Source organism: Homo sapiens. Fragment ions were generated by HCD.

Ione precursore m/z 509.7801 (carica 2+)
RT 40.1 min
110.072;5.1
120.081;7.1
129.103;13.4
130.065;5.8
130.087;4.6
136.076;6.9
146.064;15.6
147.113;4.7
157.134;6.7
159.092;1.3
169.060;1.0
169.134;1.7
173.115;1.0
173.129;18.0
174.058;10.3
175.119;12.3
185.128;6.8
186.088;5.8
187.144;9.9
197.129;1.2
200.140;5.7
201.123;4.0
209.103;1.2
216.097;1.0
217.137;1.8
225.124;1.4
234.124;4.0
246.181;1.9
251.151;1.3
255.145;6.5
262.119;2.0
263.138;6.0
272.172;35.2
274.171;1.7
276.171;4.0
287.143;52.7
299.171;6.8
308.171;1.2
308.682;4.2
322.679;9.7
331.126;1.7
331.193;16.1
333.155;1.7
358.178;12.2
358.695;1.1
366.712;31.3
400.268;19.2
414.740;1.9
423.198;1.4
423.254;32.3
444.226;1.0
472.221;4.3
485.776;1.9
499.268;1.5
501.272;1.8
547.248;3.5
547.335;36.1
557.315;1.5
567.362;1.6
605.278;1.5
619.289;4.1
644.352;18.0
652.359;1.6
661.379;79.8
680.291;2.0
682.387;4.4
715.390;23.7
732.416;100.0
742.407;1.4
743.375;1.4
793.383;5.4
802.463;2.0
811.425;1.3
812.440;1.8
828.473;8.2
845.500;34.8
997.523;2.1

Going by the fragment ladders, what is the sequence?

The precursor appears at m/z 509.7801 with charge 2+; its neutral mass is 1017.546 Da.

y series, C-terminal residue first, counted from water plus a proton (19.018):
y1 175.119: +156.101 = R
y2 272.172: +97.053 = P
y3 400.268: +128.096 = K
y4 547.335: +147.067 = F
y5 661.379: +114.044 = N
y6 732.416: +71.037 = A
y7 845.500: +113.084 = L/I
Intact peptide (MH+) less the final y ion: 173.05 = M with the terminal +42.01

b series, reading in from the N-terminus, initial value a proton (1.007):
b1 174.058: +173.051 = M with the terminal +42.01
b2 287.143: +113.085 = L/I
b3 358.178: +71.035 = A
b4 472.221: +114.043 = N
b5 619.289: +147.068 = F
(MH+ - H2O) less the final b ion: 381.25 = a gap, left open

The peptide that matches is [Acetyl]-MLANFKPR, with a calculated mass of 1017.543 Da. Telling L from I takes more than these masses.

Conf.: very high, 99%
Peak labels: 175.12 = y1 | 272.17 = y2 | 400.27 = y3 | 547.34 = y4 | 274.17 = y4++ | 661.38 = y5 | 331.19 = y5++ | 732.42 = y6 | 366.71 = y6++ | 845.50 = y7 | 423.25 = y7++ | 174.06 = b1 | 287.14 = b2 | 358.18 = b3 | 472.22 = b4 | 619.29 = b5 | 255.15 = y2-NH3 | 644.35 = y5-NH3 | 322.68 = y5-NH3++ | 715.39 = y6-NH3 | 828.47 = y7-NH3 | 414.74 = y7-NH3++ | 146.06 = a1 | 444.23 = a4 | 157.13 = internal LA-CO | 185.13 = internal LA | 186.09 = internal AN | 234.12 = internal NF-CO | 262.12 = internal NF | 276.17 = internal FK | 299.17 = internal LAN | 333.16 = internal ANF | 120.08 = Imm-F